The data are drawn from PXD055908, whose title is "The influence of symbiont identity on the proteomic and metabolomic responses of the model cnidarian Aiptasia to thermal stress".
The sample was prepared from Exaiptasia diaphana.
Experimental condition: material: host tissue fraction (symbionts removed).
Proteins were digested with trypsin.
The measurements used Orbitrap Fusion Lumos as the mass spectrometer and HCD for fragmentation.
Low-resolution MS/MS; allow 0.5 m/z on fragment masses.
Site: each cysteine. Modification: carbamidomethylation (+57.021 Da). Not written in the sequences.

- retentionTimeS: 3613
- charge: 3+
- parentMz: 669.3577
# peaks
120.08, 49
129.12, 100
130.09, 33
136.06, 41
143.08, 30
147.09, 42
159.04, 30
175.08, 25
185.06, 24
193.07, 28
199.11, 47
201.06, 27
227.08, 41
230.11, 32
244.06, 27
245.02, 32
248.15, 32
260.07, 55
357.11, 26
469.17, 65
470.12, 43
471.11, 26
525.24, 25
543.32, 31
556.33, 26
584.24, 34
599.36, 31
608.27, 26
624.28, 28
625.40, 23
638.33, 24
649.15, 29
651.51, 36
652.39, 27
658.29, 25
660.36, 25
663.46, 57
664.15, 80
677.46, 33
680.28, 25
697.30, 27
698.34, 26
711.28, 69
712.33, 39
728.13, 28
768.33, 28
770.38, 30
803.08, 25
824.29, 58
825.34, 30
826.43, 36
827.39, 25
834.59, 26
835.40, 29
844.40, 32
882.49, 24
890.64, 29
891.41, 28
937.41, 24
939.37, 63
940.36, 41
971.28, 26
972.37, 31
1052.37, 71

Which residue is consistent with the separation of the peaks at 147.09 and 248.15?
The residue mass of threonine (T) is 101.05, which matches the gap of 101.06.

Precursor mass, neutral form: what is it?
Subtract 1.00728 from the m/z and multiply the result by 3: 2005.051 Da.

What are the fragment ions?
711.28 y6; 939.37 y8; 824.29 y7; 663.46 p-H2O+++; 147.09 y1; 940.36 y8 isotope; 136.06 imm(Y); 712.33 y6 isotope; 584.24 b5; 248.15 y2; 768.33 b7 or y14++; 624.28 y5; 697.30 b6; 556.33 a5; 357.11 b3; 525.24 b10-H2O++ or y9-H2O++; 680.28 b6-NH3; 882.49 b8

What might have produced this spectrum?
#1 VKENLLANGQDLSNYVTK [0.99]

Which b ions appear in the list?
b3, b5, b6 and b8.

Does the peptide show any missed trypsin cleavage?
Cleavage was missed after K2, for a total of 1.